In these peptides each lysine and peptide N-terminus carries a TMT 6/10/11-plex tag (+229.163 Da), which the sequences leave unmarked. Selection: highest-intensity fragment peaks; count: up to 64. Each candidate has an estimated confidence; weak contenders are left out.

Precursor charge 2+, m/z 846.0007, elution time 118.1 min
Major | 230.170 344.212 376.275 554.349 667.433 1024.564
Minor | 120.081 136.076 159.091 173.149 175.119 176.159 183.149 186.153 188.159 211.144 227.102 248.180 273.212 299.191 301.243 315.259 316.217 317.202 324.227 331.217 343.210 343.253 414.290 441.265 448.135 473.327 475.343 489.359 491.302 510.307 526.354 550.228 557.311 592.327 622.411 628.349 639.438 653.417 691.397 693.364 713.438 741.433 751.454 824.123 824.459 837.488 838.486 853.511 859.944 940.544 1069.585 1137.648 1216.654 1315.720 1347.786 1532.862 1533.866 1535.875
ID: NPIIWSEFVK (prob. 99%)
Modified residues: only the fixed ones; Chemical formula: C76[13C]8H129N15[15N]2O19; Calculated monoisotopic mass: 1689.9860 Da; Share of listed intensity explained: 78%; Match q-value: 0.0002; Protein: Putative fatty acyl-CoA reductase CG5065 (CG5065, A1ZAI5); Species: Drosophila melanogaster
Annotation:
ion	m/z
y1	376.275
y2	475.343
y3	622.411
y4	751.454
y5	838.486
y6	1024.564
y7	1137.648
y9	1347.786
b1	344.212
b2	441.265
b3	554.349
b4	667.433
b5	853.511
b6	940.544
b7	1069.585
b8	1216.654
b9	1315.720
a1	316.217
a3	526.354
a4	639.438
parent-NH3^2+	837.488
PI-CO internal	183.149
PI internal	211.144
PII internal	324.227
PIIW internal	510.307
WSEF internal	550.228
imm. F	120.081
imm. W	159.091
tag ion	230.170

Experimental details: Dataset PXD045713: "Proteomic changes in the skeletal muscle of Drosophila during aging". Organism(s): Drosophila melanogaster. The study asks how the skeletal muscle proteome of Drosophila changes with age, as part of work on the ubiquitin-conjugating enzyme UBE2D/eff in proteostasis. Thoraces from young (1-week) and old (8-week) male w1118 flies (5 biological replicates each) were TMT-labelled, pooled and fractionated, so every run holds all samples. Cleavage enzyme: trypsin. Acquired on Orbitrap Fusion with HCD.